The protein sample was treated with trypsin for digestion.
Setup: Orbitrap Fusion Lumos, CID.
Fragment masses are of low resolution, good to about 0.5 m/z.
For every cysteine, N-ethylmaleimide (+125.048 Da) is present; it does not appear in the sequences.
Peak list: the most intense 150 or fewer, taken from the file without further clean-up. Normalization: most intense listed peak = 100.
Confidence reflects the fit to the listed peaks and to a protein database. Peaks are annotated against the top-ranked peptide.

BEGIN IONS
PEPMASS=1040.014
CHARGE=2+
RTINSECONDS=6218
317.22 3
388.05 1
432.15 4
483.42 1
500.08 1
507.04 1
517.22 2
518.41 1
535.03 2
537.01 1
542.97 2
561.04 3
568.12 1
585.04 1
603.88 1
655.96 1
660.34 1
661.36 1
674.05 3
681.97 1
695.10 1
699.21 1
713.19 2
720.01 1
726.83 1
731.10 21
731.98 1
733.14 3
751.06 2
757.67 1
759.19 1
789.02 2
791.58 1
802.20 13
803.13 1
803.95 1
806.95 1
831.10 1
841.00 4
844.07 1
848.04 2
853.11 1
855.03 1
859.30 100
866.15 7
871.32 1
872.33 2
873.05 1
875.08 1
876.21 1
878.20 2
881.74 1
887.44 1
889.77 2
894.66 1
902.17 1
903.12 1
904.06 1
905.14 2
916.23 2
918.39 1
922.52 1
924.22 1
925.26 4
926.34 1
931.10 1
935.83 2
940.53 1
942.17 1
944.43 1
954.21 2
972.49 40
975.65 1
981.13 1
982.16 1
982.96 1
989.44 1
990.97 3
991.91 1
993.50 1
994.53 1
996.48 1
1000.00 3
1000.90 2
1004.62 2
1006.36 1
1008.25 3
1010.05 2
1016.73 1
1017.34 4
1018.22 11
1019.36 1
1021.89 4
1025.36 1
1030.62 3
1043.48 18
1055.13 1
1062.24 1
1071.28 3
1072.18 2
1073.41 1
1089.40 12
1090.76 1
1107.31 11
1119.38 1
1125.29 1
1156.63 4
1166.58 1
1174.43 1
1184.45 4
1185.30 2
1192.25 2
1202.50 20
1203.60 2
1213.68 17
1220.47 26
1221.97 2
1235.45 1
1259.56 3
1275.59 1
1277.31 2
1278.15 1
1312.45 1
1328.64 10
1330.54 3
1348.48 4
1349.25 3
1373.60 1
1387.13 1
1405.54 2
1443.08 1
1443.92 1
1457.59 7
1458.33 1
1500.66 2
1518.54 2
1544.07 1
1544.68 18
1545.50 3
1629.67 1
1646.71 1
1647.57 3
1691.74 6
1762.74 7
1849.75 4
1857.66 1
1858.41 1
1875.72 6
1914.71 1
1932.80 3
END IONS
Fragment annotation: 432.15 = y4, 517.22 = b5-H2O, 518.41 = b5-H2O isotope, 535.03 = b5, 561.04 = y5, 713.19 = y7-H2O, 731.10 = y7, 731.98 = y7 isotope, 733.14 = b7-H2O, 802.20 = y8, 803.13 = y8 isotope, 859.30 = y9, 866.15 = b8, 905.14 = b9-H2O, 925.26 = y19 2+, 972.49 = y10, 1008.25 = a10, 1018.22 = b10-H2O, 1043.48 = y11, 1089.40 = b11-H2O, 1107.31 = b11, 1156.63 = y12, 1202.50 = b12-H2O, 1203.60 = b12-H2O isotope, 1213.68 = y13, 1220.47 = b12, 1259.56 = b13-H2O, 1328.64 = y14, 1330.54 = b14-H2O, 1348.48 = b14, 1457.59 = y15, 1500.66 = b16-H2O, 1518.54 = b16, 1544.68 = y16, 1545.50 = y16 isotope, 1647.57 = b17, 1691.74 = y17, 1849.75 = y19, 1875.72 = b19, 1932.80 = b20
Peptide: TQSAFSEDGLAIGAGLEDLGK [99%]
Modified residues: none
Formula: C89H143N23O34
Explained intensity: 71%
Cleavages seen: 16 of 20
Observed mass: 2078.013 Da